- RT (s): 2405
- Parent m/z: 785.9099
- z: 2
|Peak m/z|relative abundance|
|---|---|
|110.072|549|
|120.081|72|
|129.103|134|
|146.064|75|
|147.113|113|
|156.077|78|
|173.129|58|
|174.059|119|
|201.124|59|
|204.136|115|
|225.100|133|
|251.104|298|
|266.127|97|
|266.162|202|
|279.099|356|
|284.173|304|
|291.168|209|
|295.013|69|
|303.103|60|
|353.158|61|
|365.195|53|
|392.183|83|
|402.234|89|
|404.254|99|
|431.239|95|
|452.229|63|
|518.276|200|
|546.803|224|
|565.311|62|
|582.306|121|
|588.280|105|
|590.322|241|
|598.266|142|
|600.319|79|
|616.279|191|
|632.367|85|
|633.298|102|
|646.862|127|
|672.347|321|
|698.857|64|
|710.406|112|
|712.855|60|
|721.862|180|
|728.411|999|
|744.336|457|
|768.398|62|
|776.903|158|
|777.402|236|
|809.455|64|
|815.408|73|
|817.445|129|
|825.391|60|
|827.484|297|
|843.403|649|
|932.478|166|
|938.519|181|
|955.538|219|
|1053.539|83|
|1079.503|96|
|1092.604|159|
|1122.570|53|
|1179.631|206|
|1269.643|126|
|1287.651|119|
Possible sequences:
1. DYLSHQVPISFHK [99%]
Molecular formula: C73H107N19O20 | Mass error: +7.2 ppm | Matched intensity: 78% | Backbone bonds with an ion: 10 of 12 | Observed mass: 1569.805 Da
Peak annotations: 147.11 -> y_1 | 284.17 -> y_2 | 431.24 -> y_3 | 518.28 -> y_4 | 728.41 -> y_6 | 827.48 -> y_7 | 955.54 -> y_8 | 1092.60 -> y_9 | 546.80 -> y_9(2+) | 1179.63 -> y_10 | 590.32 -> y_10(2+) | 646.86 -> y_11(2+) | 279.10 -> b_2 | 392.18 -> b_3 | 616.28 -> b_5 | 744.34 -> b_6 | 843.40 -> b_7 | 1053.54 -> b_9 | 1287.65 -> b_11 | 712.86 -> b_12(2+) | 129.10 -> y_1-H2O | 266.16 -> y_2-H2O | 710.41 -> y_6-H2O | 938.52 -> y_8-NH3 | 598.27 -> b_5-H2O | 825.39 -> b_7-H2O | 1122.57 -> b_10-H2O | 1269.64 -> b_11-H2O | 251.10 -> a_2 | 588.28 -> a_5 | 815.41 -> a_7 | 776.90 -> parent-H2O(2+) | 777.40 -> parent-NH3(2+) | 173.13 -> internal LS-CO | 201.12 -> internal LS | 225.10 -> internal SH | 266.13 -> internal HQ | 353.16 -> internal SHQ | 365.20 -> internal HQV | 452.23 -> internal SHQV | 582.31 -> internal PISFH | 110.07 -> H immonium | 120.08 -> F immonium

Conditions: The biological material was derived from Homo sapiens. Proteins were digested with trypsin. Spectra were acquired by HCD fragmentation.